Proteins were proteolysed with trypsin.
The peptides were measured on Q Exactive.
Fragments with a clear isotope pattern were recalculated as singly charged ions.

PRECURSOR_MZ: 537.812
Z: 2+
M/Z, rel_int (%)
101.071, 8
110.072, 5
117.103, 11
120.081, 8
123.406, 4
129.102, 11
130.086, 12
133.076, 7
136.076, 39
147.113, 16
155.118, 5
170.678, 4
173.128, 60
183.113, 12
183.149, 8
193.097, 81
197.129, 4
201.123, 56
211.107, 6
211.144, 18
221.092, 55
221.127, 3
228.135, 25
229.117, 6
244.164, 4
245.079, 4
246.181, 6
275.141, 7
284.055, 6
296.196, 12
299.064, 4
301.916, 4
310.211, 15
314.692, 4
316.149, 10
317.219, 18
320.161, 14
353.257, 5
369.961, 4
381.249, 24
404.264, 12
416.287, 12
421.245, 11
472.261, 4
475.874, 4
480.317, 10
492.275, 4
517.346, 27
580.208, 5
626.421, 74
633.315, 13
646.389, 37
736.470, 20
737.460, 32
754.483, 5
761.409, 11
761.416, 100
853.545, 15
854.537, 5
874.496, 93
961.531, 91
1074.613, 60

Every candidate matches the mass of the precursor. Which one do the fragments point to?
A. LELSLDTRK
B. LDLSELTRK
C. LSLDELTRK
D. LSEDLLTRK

It's C: LSLDELTRK. A count of matched b and y ions gives 3 for A, 6 for B, 8 for C and 6 for D.

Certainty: firm, 99%
Matched peaks: 761.416 [y6], 874.496 [y7], 961.531 [y8], 173.128 [a2], 1074.613 [parent], 201.123 [b2], 646.389 [y5], 517.346 [y4], 147.113 [y1], 183.113 [b2-H2O], 130.086 [y1-NH3], 296.196 [b3-H2O], 404.264 [y3], 129.102 [y1-H2O], 316.149 [internal-SLD], 229.117 [internal-LD], 472.261 [y8-H2O++], 314.692 [y5-H2O++], 245.079 [internal-DE]